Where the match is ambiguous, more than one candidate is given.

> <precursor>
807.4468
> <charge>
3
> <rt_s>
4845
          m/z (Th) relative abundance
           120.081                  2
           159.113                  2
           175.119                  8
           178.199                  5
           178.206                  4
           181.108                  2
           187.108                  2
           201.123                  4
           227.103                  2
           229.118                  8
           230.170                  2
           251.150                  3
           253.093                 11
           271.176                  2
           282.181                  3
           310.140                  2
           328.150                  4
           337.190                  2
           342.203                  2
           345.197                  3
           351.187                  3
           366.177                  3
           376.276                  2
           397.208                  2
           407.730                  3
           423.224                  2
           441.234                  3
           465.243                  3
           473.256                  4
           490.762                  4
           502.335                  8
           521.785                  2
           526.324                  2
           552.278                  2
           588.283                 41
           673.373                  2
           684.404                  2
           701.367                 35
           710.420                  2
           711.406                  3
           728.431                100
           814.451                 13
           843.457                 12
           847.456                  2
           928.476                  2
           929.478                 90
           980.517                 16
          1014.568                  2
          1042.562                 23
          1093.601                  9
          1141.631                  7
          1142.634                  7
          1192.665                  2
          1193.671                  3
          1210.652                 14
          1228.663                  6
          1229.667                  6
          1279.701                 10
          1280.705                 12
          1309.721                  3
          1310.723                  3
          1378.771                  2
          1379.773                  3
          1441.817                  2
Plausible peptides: {"[+229.1629]-DQDILDLVSVLHDPETLLR": 0.99}
Mods: a TMT 6/10/11-plex tag on the N-terminus
Molecular formula: C104[13C]4H179N26[15N]O35
Precursor error: +1.0 ppm
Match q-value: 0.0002
From protein: Porphobilinogen deaminase (Hmbs, P22907)
Position in protein: 228-246
Species: Mus musculus
Neutral mass: 2419.319 Da
Order not shown by the fragments: P14-E15, T16-L18
Labelled peaks:
- VS-CO internal, 159.113
- y1, 175.119
- VS internal, 187.108
- DI-CO internal, 201.123
- PE internal, 227.103
- DI internal, 229.118
- whole tag, 230.170
- LH internal, 251.150
- HD internal, 253.093
- y2-NH3, 271.176
- PET-H2O internal, 310.140
- PET internal, 328.150
- DIL internal, 342.203
- b1, 345.197
- LHD internal, 366.177
- PETL internal, 441.234
- VLHD internal, 465.243
- b2, 473.256
- y8^2, 490.762
- y4, 502.335
- b3, 588.283
- a4, 673.373
- b4, 701.367
- y6-H2O, 710.420
- y6-NH3, 711.406
- y6, 728.431
- b5, 814.451
- y7, 843.457
- b6, 929.478
- y8, 980.517
- a7, 1014.568
- b7, 1042.562
- y9, 1093.601
- b8, 1141.631
- b8 iso1, 1142.634
- y10, 1192.665
- y10 iso1, 1193.671
- b9-H2O, 1210.652
- b9, 1228.663
- b9 iso1, 1229.667
- y11, 1279.701
- y11 iso1, 1280.705
- b10-H2O, 1309.721
- b10-H2O iso1, 1310.723
- y12, 1378.771
- y12 iso1, 1379.773

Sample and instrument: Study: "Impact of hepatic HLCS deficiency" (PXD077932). The analysed material came from Mus musculus. Recorded for this sample: run type: fraction series; material: liver; genotype: Hlcs floxed; time: 24 h fasted; tmt mix: eGFP-injected control and iCre-injected Hlcs liver knockout; fraction: 5. The digestion used trypsin. Spectra were acquired by HCD fragmentation; the instrument was Orbitrap Fusion Lumos.